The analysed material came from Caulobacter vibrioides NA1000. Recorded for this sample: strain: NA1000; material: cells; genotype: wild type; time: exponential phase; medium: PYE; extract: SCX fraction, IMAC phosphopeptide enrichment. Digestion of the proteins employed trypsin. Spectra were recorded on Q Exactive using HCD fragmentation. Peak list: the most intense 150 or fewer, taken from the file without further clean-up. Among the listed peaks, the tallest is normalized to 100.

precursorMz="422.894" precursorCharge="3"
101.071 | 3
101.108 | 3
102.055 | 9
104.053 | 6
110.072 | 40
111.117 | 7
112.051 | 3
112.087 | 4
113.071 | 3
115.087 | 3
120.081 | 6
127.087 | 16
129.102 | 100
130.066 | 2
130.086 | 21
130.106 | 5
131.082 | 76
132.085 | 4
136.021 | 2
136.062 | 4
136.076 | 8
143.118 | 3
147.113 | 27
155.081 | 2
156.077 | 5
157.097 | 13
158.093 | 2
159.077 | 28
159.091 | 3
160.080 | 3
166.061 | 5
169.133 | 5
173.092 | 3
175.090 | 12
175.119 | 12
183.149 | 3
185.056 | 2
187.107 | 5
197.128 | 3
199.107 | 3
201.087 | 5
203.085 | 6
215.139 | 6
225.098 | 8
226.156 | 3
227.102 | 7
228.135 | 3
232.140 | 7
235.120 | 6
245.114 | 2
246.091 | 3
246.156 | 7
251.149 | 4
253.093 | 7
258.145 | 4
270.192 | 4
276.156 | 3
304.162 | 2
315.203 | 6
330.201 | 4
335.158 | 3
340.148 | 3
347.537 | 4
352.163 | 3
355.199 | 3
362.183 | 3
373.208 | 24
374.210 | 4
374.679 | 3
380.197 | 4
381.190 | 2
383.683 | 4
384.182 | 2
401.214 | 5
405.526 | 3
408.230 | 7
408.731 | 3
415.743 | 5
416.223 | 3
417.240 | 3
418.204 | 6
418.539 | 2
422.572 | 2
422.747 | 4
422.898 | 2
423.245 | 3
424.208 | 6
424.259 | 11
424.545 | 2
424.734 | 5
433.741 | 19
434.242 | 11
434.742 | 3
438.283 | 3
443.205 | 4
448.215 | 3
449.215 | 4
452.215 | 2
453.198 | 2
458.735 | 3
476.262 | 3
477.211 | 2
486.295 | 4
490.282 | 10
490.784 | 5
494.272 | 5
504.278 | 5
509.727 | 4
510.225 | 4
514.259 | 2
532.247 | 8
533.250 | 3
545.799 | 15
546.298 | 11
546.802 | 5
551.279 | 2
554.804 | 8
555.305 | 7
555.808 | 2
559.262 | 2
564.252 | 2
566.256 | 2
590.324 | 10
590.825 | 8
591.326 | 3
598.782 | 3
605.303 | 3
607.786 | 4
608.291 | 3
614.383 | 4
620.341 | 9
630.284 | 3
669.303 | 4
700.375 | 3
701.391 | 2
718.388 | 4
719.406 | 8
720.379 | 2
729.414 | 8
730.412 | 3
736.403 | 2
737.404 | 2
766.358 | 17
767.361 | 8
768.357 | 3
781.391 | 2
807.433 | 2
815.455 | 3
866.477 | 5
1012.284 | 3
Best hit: SAELHDKLPEK
Confidence in the match: 0.99
Modifications: none
Calculated mass: 1265.6616 Da
Explained intensity: 52%
Backbone bonds with an ion: 10 of 10
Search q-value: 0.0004
Source protein: propionyl-CoA carboxylase (CCNA_02261, A0A0H3CA85)
Location: 584-594
Measured neutral mass: 1265.660 Da
Order not shown by the fragments: none
Peak identities: imm K 101.108; imm E 102.055; imm H 110.072; y1-H2O 129.102; y2-NH3++ 130.066; y1-NH3 130.086; y1-H2O 13C 130.106; a2 131.082; a2 13C 132.085; y1 147.113; b2 159.077; b2 13C 160.080; y3++ 187.107; y2-H2O 258.145; y2 276.156; y3-H2O 355.199; y3 373.208; y3 13C 374.210; internal-HDK 381.190; prec+++ 422.898; y7-H2O++ 424.734; y7++ 433.741; y7++ 13C 434.242; y7++ 13C2 434.742; y4 486.295; y8++ 490.282; y8++ 13C 490.784; internal-LHDK 494.272; y9-H2O++ 545.799; y9-H2O++ 13C 546.298; y9-H2O++ 13C2 546.802; y9++ 554.804; y9++ 13C 555.305; y9++ 13C2 555.808; y10++ 590.324; y10++ 13C 590.825; y10++ 13C2 591.326; y5 614.383; y6 729.414; y6 13C 730.412; b7 781.391; y7 866.477
Probable co-eluting peptide: GVAMNPVDHPHGGGEGR (4+, m/z 422.45): b2 157.097; y1 175.119; b3 228.135; y2 232.140; y4 418.204; y6 532.247; y7 669.303; y8 766.358